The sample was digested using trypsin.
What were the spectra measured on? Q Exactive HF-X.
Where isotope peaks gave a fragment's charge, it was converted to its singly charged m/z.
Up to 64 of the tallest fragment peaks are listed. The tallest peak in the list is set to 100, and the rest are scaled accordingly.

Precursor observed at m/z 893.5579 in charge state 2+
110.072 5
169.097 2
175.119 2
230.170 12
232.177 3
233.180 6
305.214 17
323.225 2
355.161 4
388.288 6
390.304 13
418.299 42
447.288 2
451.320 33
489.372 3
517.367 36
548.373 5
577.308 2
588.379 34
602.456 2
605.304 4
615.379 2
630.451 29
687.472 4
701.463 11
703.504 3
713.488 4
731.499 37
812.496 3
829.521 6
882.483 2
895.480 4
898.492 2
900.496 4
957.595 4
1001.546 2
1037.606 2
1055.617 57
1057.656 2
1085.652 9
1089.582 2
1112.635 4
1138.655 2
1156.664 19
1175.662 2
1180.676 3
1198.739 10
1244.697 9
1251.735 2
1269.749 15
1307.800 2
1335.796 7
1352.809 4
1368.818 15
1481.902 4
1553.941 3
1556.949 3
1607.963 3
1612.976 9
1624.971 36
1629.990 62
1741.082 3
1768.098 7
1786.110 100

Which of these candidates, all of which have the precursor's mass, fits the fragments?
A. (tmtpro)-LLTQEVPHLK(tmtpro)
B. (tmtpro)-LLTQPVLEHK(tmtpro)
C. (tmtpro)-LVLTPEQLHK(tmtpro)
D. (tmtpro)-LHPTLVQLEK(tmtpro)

C, sequence (tmtpro)-LVLTPEQLHK(tmtpro).

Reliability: confident, 99%
Marked peaks: 451.320 [y1], 588.379 [y2], 701.463 [y3], 829.521 [y4], 1055.617 [y6], 1156.664 [y7], 1269.749 [y8], 1368.818 [y9], 418.299 [b1], 517.367 [b2], 630.451 [b3], 731.499 [b4], 957.595 [b6], 1085.652 [b7], 1198.739 [b8], 1335.796 [b9], 812.496 [y4-NH3], 1037.606 [y6-H2O], 1138.655 [y7-H2O], 1251.735 [y8-H2O], 713.488 [b4-H2O], 390.304 [a1], 489.372 [a2], 602.456 [a3], 703.504 [a4], 1057.656 [a7], 1307.800 [a9], 1786.110 [precursor], 355.161 [internal PEQ], 605.304 [internal PEQLH], 110.072 [imm(H)], 305.214 [whole tag]